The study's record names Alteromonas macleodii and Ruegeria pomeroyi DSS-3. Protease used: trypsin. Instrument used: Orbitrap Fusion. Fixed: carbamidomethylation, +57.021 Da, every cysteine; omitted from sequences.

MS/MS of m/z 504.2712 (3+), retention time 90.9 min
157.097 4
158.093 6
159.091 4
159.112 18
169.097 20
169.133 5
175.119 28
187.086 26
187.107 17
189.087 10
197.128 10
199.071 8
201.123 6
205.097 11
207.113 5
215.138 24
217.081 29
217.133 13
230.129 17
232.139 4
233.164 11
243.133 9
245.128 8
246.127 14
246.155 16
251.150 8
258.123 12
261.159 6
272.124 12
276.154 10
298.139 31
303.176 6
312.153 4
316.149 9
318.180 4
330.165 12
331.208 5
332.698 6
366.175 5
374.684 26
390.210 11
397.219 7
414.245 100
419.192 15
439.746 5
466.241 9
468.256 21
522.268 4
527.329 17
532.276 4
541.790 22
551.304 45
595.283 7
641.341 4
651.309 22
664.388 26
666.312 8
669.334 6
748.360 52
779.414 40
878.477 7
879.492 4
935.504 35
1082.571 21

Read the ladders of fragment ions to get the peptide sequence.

The precursor has m/z 504.2712 and charge 3+, which gives a neutral mass of 1509.792 Da.

y series, read from the C-terminus, beginning at water plus a proton (19.018):
y1 175.119: +156.101 = R
y2 246.155: +71.036 = A
y4 414.245: +168.090 = a gap that could be A + P
y5 551.304: +137.059 = H
y6 664.388: +113.084 = L/I
y7 779.414: +115.026 = D
y8 878.477: +99.063 = V
y9 935.504: +57.027 = G
y10 1082.571: +147.067 = F
MH+ exceeds the last y ion by 428.23, corresponding to a gap of unknown composition

b ions read from the N-terminal end; the starting point is a proton (1.007):
b2 187.107: +186.100 = a gap that could be S + V
b3 316.149: +129.042 = E

Between the cleavages of b 316.149 and y 1082.571, by the precursor mass: 113.09 = L/I

These steps get as far as <186.100>ELFGVDLH<168.090>AR, leaving the gaps open. Leu and Ile weigh the same, so both are written L.

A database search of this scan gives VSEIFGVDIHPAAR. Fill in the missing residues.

Gap 186.100 -> VS (186.100)
Gap 168.090 -> PA (168.090)
Total: 1509.794 Da calculated, 1509.792 Da from the precursor.

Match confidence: 99%
Ion assignments: y4 414.245, y5 551.304, y7 779.414, y9 935.504, b3-H2O 298.139, internal-SE 217.081, y1 175.119, y6 664.388, internal-EI-CO 215.138, y10++ 541.790, y9++ 468.256, y10 1082.571, b2-H2O 169.097, a2 159.112, b2 187.107, y2 246.155, internal-FGVD 419.192, internal-SEI 330.165, internal-GVD 272.124, internal-IF-CO 233.164, internal-FG 205.097, y7++ 390.210, internal-SE-CO 189.087, y5++ 276.154, b3 316.149, internal-EI 243.133, internal-SE-H2O 199.071, internal-IH 251.150, y4-NH3 397.219, y8 878.477, y1-NH3 158.093, internal-IF 261.159, y6++ 332.698, internal-DIH 366.175, y8++ 439.746, internal-IFG 318.180, internal-SEI-H2O 312.153, internal-GV 157.097